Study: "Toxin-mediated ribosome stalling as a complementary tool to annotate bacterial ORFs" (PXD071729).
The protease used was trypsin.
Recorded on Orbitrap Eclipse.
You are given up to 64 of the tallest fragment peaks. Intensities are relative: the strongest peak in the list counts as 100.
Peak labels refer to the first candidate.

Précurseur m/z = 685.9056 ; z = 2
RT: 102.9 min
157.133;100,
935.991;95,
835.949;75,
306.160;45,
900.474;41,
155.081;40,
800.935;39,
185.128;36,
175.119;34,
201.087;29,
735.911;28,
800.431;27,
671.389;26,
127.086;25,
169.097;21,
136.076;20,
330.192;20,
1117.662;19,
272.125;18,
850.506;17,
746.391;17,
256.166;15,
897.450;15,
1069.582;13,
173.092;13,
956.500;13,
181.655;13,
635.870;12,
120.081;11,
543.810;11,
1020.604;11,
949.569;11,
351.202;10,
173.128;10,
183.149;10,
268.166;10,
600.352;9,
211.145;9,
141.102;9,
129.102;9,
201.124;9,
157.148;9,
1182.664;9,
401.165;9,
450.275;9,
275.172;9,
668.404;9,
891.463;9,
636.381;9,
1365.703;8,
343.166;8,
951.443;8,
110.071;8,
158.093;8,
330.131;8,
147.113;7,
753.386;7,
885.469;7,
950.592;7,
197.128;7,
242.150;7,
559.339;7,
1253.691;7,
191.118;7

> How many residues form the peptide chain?
14 residues.

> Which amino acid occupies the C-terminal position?
K = lysine.

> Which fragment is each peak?
147.113: y1; 450.275: y4; 850.506: y8; 949.569: y9; 1117.662: y11; 559.339: y11 2+; 155.081: b2; 351.202: b4; 1020.604: b11; 129.102: y1-H2O; 600.352: y12-NH3 2+; 127.086: a2; 120.081: immonium F

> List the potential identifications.
GPVPAVSTLVVFGK
Confidence: 0.99

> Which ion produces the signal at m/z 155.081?
Peak at m/z 155.081, assigned b2: the first 2 residues (GP), charge 1+.

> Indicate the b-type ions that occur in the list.
b2, b4 and b11.